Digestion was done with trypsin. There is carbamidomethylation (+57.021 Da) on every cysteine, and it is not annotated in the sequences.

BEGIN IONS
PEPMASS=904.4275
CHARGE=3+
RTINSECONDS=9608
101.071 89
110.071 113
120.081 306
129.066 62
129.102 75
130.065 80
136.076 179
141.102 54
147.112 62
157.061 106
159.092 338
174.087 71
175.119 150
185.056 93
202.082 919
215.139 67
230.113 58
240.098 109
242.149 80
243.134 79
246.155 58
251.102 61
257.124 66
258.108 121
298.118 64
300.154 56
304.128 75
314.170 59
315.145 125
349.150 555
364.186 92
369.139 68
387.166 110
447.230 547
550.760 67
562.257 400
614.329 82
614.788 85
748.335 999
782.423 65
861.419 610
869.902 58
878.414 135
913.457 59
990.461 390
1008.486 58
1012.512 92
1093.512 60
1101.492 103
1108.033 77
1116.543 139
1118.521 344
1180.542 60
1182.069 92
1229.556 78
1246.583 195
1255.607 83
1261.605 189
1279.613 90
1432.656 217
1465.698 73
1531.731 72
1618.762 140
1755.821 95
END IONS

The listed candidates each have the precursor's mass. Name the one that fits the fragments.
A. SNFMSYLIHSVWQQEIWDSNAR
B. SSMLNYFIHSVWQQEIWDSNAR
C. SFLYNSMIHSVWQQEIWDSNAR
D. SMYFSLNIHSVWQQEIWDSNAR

Selected: A, SNFMSYLIHSVWQQEIWDSNAR.

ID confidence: high
Peak labels:
175.12  y1
246.16  y2
447.23  y4
562.26  y5
748.34  y6
861.42  y7
990.46  y8
1118.52  y9
1246.58  y10
1432.66  y11
1531.73  y12
1618.76  y13
1755.82  y14
878.41  y14^2+
1116.54  y18^2+
1182.07  y19^2+
1255.61  y20^2+
202.08  b2
349.15  b3
1093.51  b9
1180.54  b10
1279.61  b11
1465.70  b12
1101.49  y9-17
550.76  y9-18^2+
1229.56  y10-17
614.79  y10-18^2+
869.90  y14-17^2+
1108.03  y18-17^2+
185.06  b2-17
1261.61  b11-18
174.09  a2
215.14  int EI-28
230.11  int QE-28
240.10  int QE-18
243.13  int EI
251.10  int SY
257.12  int QQ
258.11  int QE
315.15  int WQ
364.19  int SYL
101.07  immonium Q
110.07  immonium H
120.08  immonium F
136.08  immonium Y
159.09  immonium W